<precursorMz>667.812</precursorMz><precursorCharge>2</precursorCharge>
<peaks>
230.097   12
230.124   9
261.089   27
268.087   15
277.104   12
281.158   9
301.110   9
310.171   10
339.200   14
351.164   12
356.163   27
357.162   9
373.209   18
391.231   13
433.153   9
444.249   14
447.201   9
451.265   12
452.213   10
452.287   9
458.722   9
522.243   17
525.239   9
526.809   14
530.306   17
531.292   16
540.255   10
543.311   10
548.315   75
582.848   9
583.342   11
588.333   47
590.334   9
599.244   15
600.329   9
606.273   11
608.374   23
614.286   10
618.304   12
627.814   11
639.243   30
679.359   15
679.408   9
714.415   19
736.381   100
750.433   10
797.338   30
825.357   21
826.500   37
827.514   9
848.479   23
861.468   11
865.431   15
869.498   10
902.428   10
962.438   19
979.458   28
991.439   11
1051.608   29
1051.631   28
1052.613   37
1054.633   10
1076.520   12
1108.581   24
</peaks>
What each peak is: y(3) 451.27, y(4) 548.32, y(5) 679.36, y(6) 736.38, y(7) 865.43, y(8) 979.46, b(3) 356.16, b(5) 599.24, y(4)-H2O 530.31, y(4)-NH3 531.29, y(8)-NH3 962.44, b(6)-NH3 639.24
Candidate sequences:
1. C[Pyro-carbamidomethyl]VLNEGMPIYR (medium)
Precursor neutral mass: 1333.609 Da

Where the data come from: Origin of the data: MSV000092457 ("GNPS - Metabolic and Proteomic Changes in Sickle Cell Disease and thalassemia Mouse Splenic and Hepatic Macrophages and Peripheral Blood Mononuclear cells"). Biological source: Mus musculus. Sample details: material: spleen macrophages; health: beta-thalassemia; genotype: Hbbth3/+ (heterozygous beta1/beta2 globin deletion). The proteins had been digested by trypsin. Data were collected on timsTOF Pro 2.